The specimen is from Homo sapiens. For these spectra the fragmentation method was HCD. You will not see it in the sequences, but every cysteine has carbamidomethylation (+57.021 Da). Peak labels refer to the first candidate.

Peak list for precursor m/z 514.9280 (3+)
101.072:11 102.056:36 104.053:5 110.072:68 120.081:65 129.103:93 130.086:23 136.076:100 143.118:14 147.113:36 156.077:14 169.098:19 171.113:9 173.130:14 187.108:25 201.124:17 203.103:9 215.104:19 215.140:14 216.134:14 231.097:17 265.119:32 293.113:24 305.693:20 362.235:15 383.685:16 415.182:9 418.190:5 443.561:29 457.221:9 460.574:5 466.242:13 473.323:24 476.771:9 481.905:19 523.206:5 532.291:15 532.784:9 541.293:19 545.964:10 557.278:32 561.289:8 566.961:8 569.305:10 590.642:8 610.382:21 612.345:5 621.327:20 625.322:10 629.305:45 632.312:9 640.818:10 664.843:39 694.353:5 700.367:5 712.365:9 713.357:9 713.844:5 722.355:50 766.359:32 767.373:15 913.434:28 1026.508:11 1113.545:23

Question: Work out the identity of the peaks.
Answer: y3 (466.242), y4 (629.305), y5 (766.359), y5++ (383.685), y6 (913.434), y6++ (457.221), y7 (1026.508), y8 (1113.545), y8++ (557.278), y9++ (621.327), y10++ (664.843), y10+++ (443.561), y11++ (722.355), y11+++ (481.905), b2 (215.104), y2-NH3 (293.113), y11-H2O++ (713.357), y11-NH3++ (713.844), a2 (187.108), internal SL-CO (173.130), internal SL (201.124), internal SK (216.134), Q immonium (101.072), H immonium (110.072), F immonium (120.081), Y immonium (136.076)

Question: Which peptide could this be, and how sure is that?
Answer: VDSKSLFHYRQY
Confidence in the match: near certain
Other candidates: nothing close